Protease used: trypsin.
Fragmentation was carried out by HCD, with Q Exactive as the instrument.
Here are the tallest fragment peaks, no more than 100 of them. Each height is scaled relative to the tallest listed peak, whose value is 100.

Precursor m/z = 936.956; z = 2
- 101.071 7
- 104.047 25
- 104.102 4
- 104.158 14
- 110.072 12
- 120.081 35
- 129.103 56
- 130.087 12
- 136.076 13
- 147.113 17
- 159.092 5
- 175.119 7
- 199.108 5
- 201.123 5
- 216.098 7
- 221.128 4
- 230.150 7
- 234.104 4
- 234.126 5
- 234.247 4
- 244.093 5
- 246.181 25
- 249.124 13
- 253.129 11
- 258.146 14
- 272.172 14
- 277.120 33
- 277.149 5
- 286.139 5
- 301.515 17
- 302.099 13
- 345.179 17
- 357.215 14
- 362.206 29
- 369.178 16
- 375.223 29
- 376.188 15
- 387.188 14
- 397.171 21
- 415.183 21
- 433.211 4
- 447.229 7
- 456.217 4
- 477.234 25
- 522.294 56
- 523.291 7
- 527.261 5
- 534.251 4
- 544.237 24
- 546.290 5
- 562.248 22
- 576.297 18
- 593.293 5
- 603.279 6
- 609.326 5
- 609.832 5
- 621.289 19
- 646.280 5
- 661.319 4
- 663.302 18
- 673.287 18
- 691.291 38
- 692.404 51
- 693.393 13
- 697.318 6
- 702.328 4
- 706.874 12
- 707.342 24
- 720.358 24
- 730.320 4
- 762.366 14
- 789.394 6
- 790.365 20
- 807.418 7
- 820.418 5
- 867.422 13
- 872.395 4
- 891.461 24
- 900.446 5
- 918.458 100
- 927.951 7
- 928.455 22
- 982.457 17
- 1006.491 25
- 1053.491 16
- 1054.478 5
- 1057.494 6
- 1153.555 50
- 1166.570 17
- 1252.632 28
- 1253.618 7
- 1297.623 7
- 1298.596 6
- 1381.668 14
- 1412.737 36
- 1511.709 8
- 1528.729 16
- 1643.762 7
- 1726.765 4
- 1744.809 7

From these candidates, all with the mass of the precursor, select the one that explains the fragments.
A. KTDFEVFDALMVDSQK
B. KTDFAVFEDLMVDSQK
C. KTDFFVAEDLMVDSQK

Answer: A

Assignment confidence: confident, 99%
Ion assignments: 101.071 [imm. Q], 120.081 [imm. F], 129.103 [y1-H2O], 130.087 [y1-NH3], 147.113 [y1], 230.150 [b2], 258.146 [y2-NH3], 345.179 [b3], 362.206 [y3], 376.188 [int FEV], 433.211 [int VFDA], 477.234 [y4], 576.297 [y5], 593.293 [a5], 603.279 [b5-H2O], 621.289 [b5], 707.342 [y6], 720.358 [b6], 820.418 [y7], 867.422 [b7], 891.461 [y8], 927.951 [p-H2O^2], 928.455 [p-NH3^2], 982.457 [b8], 1006.491 [y9], 1053.491 [b9], 1153.555 [y10], 1166.570 [b10], 1252.632 [y11], 1297.623 [b11], 1381.668 [y12], 1511.709 [b13], 1528.729 [y13], 1643.762 [y14], 1744.809 [y15]